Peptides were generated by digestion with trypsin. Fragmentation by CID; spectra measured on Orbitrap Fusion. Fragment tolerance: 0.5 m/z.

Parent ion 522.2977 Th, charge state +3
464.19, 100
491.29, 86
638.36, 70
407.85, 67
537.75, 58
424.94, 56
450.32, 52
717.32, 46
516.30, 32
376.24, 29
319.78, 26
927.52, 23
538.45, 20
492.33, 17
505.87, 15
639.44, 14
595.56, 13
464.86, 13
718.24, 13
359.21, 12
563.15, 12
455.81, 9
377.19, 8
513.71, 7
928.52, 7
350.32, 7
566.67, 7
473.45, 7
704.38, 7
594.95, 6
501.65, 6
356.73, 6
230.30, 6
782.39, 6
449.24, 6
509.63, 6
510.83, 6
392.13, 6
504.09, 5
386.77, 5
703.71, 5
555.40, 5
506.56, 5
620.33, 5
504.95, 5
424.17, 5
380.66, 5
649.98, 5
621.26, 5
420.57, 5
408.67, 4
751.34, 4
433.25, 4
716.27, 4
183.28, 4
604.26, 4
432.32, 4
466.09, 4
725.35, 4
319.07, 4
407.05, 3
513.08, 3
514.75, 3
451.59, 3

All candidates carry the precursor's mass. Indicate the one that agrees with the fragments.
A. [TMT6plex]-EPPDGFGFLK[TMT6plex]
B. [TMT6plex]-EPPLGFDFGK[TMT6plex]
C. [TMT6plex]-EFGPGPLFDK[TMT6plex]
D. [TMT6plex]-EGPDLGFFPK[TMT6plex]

The answer is C.

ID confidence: 0.99
Ions assigned: 464.19 b7^2+, 491.29 y2, 638.36 y3, 407.85 b6^2+, 537.75 b8^2+, 424.94 y5^2+, 717.32 b5, 516.30 parent-18^3+, 376.24 y1, 319.78 y3^2+, 927.52 b7, 492.33 y2 M+1, 639.44 y3 M+1, 595.56 b9^2+, 718.24 b5 M+1, 359.21 b1 or b5^2+, 563.15 b3, 377.19 y1 M+1, 928.52 b7 M+1, 620.33 y3-18, 751.34 y4